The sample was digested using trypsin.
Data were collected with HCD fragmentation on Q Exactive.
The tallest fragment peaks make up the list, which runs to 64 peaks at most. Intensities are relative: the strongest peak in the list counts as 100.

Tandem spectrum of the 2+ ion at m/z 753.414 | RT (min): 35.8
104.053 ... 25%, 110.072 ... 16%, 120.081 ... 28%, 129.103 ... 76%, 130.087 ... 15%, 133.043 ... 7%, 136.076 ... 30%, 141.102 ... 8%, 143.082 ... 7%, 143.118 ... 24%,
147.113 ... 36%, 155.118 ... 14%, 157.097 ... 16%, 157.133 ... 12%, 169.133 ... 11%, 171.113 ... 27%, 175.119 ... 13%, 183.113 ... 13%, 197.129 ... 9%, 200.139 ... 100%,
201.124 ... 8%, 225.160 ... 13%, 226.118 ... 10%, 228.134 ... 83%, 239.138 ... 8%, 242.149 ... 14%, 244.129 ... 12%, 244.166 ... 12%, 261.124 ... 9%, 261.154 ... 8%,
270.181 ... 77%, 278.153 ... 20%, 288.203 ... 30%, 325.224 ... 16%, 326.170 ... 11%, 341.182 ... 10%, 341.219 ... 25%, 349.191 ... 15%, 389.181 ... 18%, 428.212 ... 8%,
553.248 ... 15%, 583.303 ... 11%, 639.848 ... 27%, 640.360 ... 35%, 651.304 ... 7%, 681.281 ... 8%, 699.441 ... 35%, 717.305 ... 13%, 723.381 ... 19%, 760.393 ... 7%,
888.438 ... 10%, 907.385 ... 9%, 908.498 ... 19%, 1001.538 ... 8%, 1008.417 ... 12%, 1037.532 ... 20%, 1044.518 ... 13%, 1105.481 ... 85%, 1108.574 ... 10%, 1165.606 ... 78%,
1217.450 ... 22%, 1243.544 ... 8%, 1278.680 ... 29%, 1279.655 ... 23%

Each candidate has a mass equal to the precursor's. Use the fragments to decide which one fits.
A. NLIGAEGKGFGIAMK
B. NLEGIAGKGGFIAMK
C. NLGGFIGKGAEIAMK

A
b and y ion matches: 13 for A, 8 for B and 6 for C.

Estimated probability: 99%
Labelled peaks:
imm M 104.053
imm F 120.081
y1-H2O 129.103
y1-NH3 130.087
int. IG-CO 143.118
y1 147.113
int. IG 171.113
a2 200.139
b2 228.134
int. IGA 242.149
y2-NH3 261.124
y2 278.153
b3 341.219
y3 349.191
y12^2 583.303
y13^2 639.848
y7 723.381
y9 908.498
y10 1037.532
y11 1108.574
y12 1165.606
y13 1278.680